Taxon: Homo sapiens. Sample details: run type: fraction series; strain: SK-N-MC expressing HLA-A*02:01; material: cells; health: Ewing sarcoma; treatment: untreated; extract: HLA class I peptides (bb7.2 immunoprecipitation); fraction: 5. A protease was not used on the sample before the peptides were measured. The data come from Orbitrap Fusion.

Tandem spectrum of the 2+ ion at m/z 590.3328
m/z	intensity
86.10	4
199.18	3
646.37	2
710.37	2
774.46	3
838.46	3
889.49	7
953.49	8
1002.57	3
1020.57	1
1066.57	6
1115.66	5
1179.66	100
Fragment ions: 710.37 [y6], 838.46 [y7], 953.49 [y8], 1066.57 [y9], 646.37 [y6-CH4SO], 774.46 [y7-CH4SO], 889.49 [y8-CH4SO], 1002.57 [y9-CH4SO], 199.18 [a2], 1179.66 [parent], 86.10 [immonium L/I]
Rank 1: ILDKGRAM[+15.9949]FL
ID confidence: 0.90
Alternatives: nothing close
Calculated monoisotopic mass: 1178.6482 Da; Precursor mass error: +2.4 ppm; Intensity explained: 96%; Cleavages seen: 4 of 9; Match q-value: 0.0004; Source protein: Anaphase-promoting complex subunit 5 (ANAPC5, Q9UJX4); Position in protein: 657-666; Organism: Homo sapiens; Observed mass: 1178.651 Da; Order taken from the database: G5-L10